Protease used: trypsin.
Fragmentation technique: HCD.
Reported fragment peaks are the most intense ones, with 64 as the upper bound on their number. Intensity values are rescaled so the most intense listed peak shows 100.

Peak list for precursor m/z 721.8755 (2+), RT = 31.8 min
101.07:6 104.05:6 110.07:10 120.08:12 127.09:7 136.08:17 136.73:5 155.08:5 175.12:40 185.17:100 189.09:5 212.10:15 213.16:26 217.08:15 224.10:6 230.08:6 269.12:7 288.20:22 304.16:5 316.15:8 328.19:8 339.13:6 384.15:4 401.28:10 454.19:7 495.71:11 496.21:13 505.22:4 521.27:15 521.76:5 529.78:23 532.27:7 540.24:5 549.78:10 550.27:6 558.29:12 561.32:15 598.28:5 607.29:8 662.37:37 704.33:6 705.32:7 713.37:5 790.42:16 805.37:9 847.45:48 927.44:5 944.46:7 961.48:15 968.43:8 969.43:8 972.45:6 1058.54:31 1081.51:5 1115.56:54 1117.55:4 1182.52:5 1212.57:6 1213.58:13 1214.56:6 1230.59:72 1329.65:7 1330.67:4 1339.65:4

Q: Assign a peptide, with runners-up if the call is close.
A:
- IVDGPNGQTC[Carbamidomethyl]ILR, very strong, 99%

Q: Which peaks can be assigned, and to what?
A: 101.07 = immonium Q; 127.09 = internal-GP-CO; 155.08 = internal-GP; 175.12 = y1; 185.17 = a2; 212.10 = internal-PN; 213.16 = b2; 269.12 = internal-GPN; 288.20 = y2; 328.19 = b3; 384.15 = internal-DGPN; 401.28 = y3; 521.27 = y9-NH3 2+; 529.78 = y9 2+; 549.78 = y10-NH3 2+; 558.29 = y10 2+; 561.32 = y4; 607.29 = y11-NH3 2+; 662.37 = y5; 790.42 = y6; 847.45 = y7; 944.46 = y8-NH3; 961.48 = y8; 1058.54 = y9; 1115.56 = y10; 1212.57 = y11-H2O; 1230.59 = y11

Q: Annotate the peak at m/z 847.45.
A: m/z 847.45: y7, the last 7 residues (GQTCILR), charge 1+.